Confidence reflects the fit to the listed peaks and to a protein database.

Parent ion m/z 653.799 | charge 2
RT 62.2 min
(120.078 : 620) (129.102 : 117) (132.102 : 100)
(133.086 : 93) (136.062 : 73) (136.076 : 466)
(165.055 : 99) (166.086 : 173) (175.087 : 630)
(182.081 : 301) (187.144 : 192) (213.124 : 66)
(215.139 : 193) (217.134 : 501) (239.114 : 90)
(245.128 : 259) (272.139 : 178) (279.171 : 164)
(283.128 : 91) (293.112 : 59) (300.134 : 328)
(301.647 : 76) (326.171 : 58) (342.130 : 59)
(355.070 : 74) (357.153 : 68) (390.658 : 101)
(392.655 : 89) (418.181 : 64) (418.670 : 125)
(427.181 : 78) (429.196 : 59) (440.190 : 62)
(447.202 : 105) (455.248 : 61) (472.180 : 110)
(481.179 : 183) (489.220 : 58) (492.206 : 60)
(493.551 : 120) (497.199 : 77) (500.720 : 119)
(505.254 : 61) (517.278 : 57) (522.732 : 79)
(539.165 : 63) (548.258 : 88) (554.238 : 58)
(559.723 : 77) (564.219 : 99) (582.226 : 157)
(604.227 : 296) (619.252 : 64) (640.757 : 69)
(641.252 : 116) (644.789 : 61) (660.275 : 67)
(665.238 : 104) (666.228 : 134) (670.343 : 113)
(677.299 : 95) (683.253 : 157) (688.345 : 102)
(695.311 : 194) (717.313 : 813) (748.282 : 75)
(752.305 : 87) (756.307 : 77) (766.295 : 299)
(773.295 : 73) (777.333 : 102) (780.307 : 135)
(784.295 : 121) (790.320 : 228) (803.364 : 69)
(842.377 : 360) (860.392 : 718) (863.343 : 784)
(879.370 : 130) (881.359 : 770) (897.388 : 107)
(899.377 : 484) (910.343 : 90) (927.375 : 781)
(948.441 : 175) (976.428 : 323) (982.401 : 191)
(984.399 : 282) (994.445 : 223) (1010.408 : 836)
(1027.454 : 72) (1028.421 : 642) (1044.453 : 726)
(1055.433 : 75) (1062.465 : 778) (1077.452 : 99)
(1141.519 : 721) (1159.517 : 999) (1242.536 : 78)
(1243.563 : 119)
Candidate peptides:
  YPWGDGNHTLF [98%]
Elemental formula: C62H79N15O17 | Protein: Cytochrome c oxidase subunit 6A2, mitochondrial (COX6A2, Q02221) | Protein positions: 72-82 | Organism: Homo sapiens | Neutral mass: 1305.583 Da | Order taken from the database: Y1-W3, G6-N7
Marked peaks:
mz,ion
136.076,immonium Y
166.086,y_1
279.171,y_2
429.196,b_3-H2O
447.202,b_3
517.278,y_4
619.252,b_5
644.789,p-H2O^2
670.343,y_6-H2O
688.345,y_6
773.295,b_7-NH3
790.320,b_7
803.364,y_7
842.377,y_8-H2O
860.392,y_8
899.377,a_8
910.343,b_8-NH3
927.375,b_8
1010.408,b_9-H2O
1028.421,b_9
1141.519,b_10

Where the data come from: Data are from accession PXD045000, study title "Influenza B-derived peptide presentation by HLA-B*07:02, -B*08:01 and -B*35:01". The sample derives from Homo sapiens. Sample conditions: strain: C1R.B*35:01; material: B-lymphoblastoid cells; genotype: transfected with HLA-B*35:01; treatment: uninfected; extract: HLA class I peptides immunopurified with W6/32 antibody; fraction: pool 9. No protease step here; the peptides were measured undigested. Acquisition was done on Q Exactive.